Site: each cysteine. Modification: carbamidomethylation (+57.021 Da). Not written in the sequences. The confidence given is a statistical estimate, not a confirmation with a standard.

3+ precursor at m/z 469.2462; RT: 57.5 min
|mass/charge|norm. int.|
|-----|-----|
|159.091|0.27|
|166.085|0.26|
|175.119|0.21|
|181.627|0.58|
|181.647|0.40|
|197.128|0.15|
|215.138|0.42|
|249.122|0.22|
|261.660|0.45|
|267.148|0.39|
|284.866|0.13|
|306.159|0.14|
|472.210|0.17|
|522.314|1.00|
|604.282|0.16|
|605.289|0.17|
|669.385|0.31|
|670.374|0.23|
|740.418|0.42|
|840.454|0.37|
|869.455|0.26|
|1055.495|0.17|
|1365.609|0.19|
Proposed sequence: ELFFEAFPHLR
Reliability: 99%
Mods: none; Calculated monoisotopic mass: 1404.7190 Da; Matched intensity: 43%; Bond coverage: 5 of 10; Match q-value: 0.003; Measured neutral mass: 1404.717 Da; Order taken from the database: E1-F4, P8-L10
Explained peaks:
175.119 y(1)
522.314 y(4)
261.660 y(4)(2+)
669.385 y(5)
740.418 y(6)
869.455 y(7)
215.138 a(2)

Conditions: Sample from Saccharomyces cerevisiae. The sample: strain: BY4741; material: isolated vacuoles; genotype: wild type; time: stationary phase. Proteins were proteolysed with trypsin. Fragment spectra were generated by HCD and measured on Orbitrap Eclipse.